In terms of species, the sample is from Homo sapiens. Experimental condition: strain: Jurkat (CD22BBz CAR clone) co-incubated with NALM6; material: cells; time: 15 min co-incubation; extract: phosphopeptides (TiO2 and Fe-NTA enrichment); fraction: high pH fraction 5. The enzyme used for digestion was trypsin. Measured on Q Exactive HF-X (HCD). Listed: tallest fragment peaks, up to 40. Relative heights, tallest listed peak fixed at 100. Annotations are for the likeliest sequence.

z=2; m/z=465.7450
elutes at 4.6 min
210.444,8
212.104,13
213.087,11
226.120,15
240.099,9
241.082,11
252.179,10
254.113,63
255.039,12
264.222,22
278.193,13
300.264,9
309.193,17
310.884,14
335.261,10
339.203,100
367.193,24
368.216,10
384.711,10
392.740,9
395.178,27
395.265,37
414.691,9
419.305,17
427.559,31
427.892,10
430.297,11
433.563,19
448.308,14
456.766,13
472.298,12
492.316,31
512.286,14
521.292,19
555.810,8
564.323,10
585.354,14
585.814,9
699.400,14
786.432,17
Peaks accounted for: 264.222 y2 | 335.261 y3 | 384.711 y7-H2O^2 | 585.354 y5 | 699.400 y6 | 786.432 y7
Candidate: GSSNSYAIK(+4.03)
Confidence: 90%
Formula: C39H59[2H]4N11O15
Monoisotopic mass: 929.4756 Da
Cleavages seen: 5 of 8
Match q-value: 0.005
Source protein: Small ribosomal subunit protein uS7 (RPS5, P46782)
Position in protein: 183-191
Measured neutral mass: 929.475 Da
Residues whose order the peaks leave open: G1-S2, S5-Y6, I8-K9